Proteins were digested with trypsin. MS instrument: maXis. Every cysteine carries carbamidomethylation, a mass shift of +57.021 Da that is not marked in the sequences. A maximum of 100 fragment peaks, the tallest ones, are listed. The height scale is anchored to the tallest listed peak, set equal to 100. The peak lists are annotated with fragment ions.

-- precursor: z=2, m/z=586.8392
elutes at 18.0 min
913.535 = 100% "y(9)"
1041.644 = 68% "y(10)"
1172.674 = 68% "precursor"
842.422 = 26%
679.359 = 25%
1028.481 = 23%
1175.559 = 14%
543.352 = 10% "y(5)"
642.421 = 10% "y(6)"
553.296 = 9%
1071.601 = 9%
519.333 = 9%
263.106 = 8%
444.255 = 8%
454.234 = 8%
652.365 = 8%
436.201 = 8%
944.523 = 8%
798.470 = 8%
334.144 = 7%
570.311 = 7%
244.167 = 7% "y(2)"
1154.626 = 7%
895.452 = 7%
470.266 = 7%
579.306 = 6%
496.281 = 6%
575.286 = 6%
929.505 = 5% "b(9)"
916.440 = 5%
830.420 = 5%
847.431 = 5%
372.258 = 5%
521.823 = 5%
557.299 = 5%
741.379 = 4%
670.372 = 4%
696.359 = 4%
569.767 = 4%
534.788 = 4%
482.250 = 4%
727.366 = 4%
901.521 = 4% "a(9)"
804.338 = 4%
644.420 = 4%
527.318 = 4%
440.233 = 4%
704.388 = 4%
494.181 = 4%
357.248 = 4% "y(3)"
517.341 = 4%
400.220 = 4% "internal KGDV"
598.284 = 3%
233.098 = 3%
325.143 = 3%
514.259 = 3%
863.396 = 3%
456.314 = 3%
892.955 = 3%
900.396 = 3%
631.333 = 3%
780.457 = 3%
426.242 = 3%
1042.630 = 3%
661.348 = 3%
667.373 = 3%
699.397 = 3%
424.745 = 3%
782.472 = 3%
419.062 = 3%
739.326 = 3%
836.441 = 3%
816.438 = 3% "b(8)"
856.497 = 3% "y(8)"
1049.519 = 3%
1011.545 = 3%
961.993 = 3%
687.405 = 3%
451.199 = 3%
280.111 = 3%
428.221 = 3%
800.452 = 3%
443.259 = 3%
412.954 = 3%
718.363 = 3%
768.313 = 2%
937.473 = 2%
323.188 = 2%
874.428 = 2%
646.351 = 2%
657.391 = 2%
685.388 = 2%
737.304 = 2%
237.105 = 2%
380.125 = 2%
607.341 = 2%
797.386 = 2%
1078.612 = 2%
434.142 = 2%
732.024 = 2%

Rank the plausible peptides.
MKGDVVVSLPK (almost certain, 99%)

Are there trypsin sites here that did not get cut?
1 missed: after K2.